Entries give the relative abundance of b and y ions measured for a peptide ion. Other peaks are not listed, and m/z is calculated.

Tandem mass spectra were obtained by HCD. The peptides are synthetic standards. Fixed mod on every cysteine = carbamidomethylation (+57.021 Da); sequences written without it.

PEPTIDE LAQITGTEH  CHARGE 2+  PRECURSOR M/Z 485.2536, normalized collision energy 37
> 156.077 | 100 [y1+]
> 544.236 | 43 [y5+]
> 443.188 | 26 [y4+]
> 185.128 | 18 [b2+]
> 285.119 | 18 [y2+]
> 313.187 | 17 [b3+]
> 657.320 | 17 [y6+]
> 386.167 | 11 [y3+]
> 856.416 | 4 [y8+]
> 272.622 | 3 [y5++]
> 785.379 | 2 [y7+]

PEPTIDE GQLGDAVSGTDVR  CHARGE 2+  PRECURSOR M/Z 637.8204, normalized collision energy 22
> 634.315 | 100 [y6+]
> 976.469 | 77 [y10+]
> 186.087 | 71 [b2+]
> 545.280 | 56 [y11++]
> 733.384 | 42 [y7+]
> 1089.553 | 41 [y11+]
> 299.171 | 32 [b3+]
> 641.325 | 32 [b7+]
> 547.283 | 27 [y5+]
> 804.421 | 27 [y8+]
> 274.187 | 21 [y2+]
> 919.448 | 20 [y9+]
> 542.257 | 16 [b6+]
> 471.220 | 12 [b5+]
> 356.193 | 9 [b4+]
> 728.357 | 9 [b8+]
> 1001.453 | 7 [b11+]
> 389.214 | 6 [y3+]
> 175.119 | 4 [y1+]
> 490.262 | 4 [y4+]
> 609.310 | 3 [y12++]
> 1100.522 | 2 [b12+]
> 886.427 | 1 [b10+]

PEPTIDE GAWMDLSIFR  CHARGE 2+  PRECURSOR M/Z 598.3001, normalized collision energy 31
> 750.414 | 100 [y6+]
> 881.455 | 96 [y7+]
> 635.388 | 57 [y5+]
> 522.303 | 35 [y4+]
> 315.145 | 33 [b3+]
> 322.187 | 25 [y2+]
> 435.271 | 18 [y3+]
> 1067.534 | 15 [y8+]
> 175.119 | 12 [y1+]
> 129.066 | 4 [b2+]
> 534.271 | 4 [y8++]
> 446.186 | 2 [b4+]
> 561.213 | 2 [b5+]
> 674.297 | 2 [b6+]
> 761.329 | 1 [b7+]

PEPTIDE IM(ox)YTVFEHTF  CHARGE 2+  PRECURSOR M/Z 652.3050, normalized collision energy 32
> 261.127 | 100 [b2+]
> 1043.483 | 91 [y8+]
> 404.193 | 82 [y3+]
> 680.304 | 48 [y5+]
> 880.420 | 46 [y7+]
> 779.372 | 32 [y6+]
> 533.235 | 25 [y4+]
> 267.134 | 18 [y2+]
> 424.190 | 17 [b3+]
> 1190.519 | 15 [y9+]
> 166.086 | 9 [y1+]
> 525.238 | 7 [b4+]
> 595.763 | 4 [y9++]
> 519.242 | 2 [b8++]
> 624.306 | 2 [b5+]
> 900.417 | 2 [b7+]

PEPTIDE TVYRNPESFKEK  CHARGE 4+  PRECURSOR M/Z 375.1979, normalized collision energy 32
> 638.351 | 100 [y5+]
> 276.155 | 48 [y2+]
> 404.250 | 48 [y3+]
> 147.113 | 38 [y1+]
> 551.319 | 32 [y4+]
> 649.330 | 27 [y10++]
> 201.123 | 20 [b2+]
> 767.393 | 18 [y6+]
> 433.223 | 15 [y10+++]
> 474.233 | 15 [b8++]
> 567.799 | 15 [y9++]
> 432.727 | 12 [y7++]
> 319.679 | 10 [y5++]
> 634.331 | 10 [b5+]
> 864.446 | 8 [y7+]
> 288.820 | 5 [y7+++]
> 366.195 | 5 [b6++]
> 520.288 | 2 [b4+]

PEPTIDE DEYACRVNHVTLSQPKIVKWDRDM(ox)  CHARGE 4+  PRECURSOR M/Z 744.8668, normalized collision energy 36
> 573.243 | 100 [b9++]
> 245.077 | 75 [b2+]
> 1008.420 | 69 [b8+]
> 738.288 | 53 [y5+]
> 866.956 | 53 [y14++]
> 866.383 | 44 [y6+]
> 965.451 | 44 [y7+]
> 652.345 | 36 [y10++]
> 622.777 | 31 [b10++]
> 673.301 | 28 [b11++]
> 166.053 | 25 [y1+]
> 911.464 | 19 [y22+++]
> 1078.535 | 19 [y8+]
> 408.140 | 17 [b3+]
> 759.890 | 17 [y12++]
> 773.359 | 17 [b13++]
> 837.389 | 17 [b14++]
> 857.109 | 17 [y21+++]
> 437.181 | 14 [y3+]
> 552.208 | 14 [y4+]
> 816.432 | 14 [y13++]
> 916.490 | 14 [y15++]
> 1145.479 | 14 [b9+]
> 1303.683 | 14 [y10+]
> 433.695 | 11 [y6++]
> 729.843 | 11 [b12++]
> 795.309 | 11 [b6+]
> 894.377 | 11 [b7+]
> 479.177 | 8 [b4+]
> 671.339 | 8 [b17+++]
> 716.374 | 8 [y11++]
> 847.429 | 8 [b21+++]
> 483.229 | 6 [y7++]

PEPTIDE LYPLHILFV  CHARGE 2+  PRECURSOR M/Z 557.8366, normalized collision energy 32
> 838.519 | 100 [y7+]
> 265.155 | 77 [y2+]
> 277.155 | 52 [b2+]
> 118.086 | 33 [y1+]
> 737.434 | 31 [b6+]
> 628.382 | 26 [y5+]
> 850.519 | 25 [b7+]
> 419.763 | 23 [y7++]
> 624.350 | 22 [b5+]
> 1001.582 | 7 [y8+]
> 997.587 | 6 [b8+]
> 374.207 | 5 [b3+]
> 487.292 | 5 [b4+]
> 369.221 | 4 [b6++]
> 741.466 | 4 [y6+]